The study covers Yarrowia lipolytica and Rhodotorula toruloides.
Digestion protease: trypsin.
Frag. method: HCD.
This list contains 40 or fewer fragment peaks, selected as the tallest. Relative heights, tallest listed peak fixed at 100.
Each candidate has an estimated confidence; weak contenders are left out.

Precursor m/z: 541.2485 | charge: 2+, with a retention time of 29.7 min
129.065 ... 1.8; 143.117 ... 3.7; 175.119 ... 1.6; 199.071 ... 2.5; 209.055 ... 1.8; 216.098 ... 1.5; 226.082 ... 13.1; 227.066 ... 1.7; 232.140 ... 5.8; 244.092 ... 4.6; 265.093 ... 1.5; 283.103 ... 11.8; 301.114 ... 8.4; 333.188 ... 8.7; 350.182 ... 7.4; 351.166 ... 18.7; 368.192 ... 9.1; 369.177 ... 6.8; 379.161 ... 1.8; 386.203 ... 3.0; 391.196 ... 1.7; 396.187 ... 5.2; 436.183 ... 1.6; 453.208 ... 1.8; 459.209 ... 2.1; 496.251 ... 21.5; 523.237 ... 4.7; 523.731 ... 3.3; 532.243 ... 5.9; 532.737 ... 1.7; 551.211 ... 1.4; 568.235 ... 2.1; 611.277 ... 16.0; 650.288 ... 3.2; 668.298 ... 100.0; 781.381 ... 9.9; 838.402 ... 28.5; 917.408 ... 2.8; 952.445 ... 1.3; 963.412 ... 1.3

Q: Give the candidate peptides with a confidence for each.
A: ENGLGDYTGR
Probability: 99%

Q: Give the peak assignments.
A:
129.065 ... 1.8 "?"; 143.117 ... 3.7 "?"; 175.119 ... 1.6 "y1"; 199.071 ... 2.5 "?"; 209.055 ... 1.8 "?"; 216.098 ... 1.5 "a2"; 226.082 ... 13.1 "b2-H2O"; 227.066 ... 1.7 "b2-NH3"; 232.140 ... 5.8 "y2"; 244.092 ... 4.6 "b2"; 265.093 ... 1.5 "?"; 283.103 ... 11.8 "b3-H2O"; 301.114 ... 8.4 "b3"; 333.188 ... 8.7 "y3"; 350.182 ... 7.4 "?"; 351.166 ... 18.7 "?"; 368.192 ... 9.1 "?"; 369.177 ... 6.8 "?"; 379.161 ... 1.8 "?"; 386.203 ... 3.0 "?"; 391.196 ... 1.7 "y7²⁺"; 396.187 ... 5.2 "b4-H2O"; 436.183 ... 1.6 "?"; 453.208 ... 1.8 "b5-H2O"; 459.209 ... 2.1 "?"; 496.251 ... 21.5 "y4"; 523.237 ... 4.7 "?"; 523.731 ... 3.3 "?"; 532.243 ... 5.9 "prec-H2O²⁺"; 532.737 ... 1.7 "prec-NH3²⁺"; 551.211 ... 1.4 "?"; 568.235 ... 2.1 "b6-H2O"; 611.277 ... 16.0 "y5"; 650.288 ... 3.2 "y6-H2O"; 668.298 ... 100.0 "y6"; 781.381 ... 9.9 "y7"; 838.402 ... 28.5 "y8"; 917.408 ... 2.8 "?"; 952.445 ... 1.3 "y9"; 963.412 ... 1.3 "?"

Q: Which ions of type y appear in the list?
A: y1, y2, y3, y4, y5, y6, y7, y8 and y9.

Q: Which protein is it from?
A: Transketolase (AAT19DRAFT_15631, A0A2T0A7S1, Rhodotorula toruloides), residues 403 to 412; number of other genes with the same peptide: 2.

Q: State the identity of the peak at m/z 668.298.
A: m/z 668.298: y6, the last 6 residues (GDYTGR), charge 1+.

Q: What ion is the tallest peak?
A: Ion y6 is the peak at m/z 668.298: the last 6 residues (GDYTGR), charge 1+.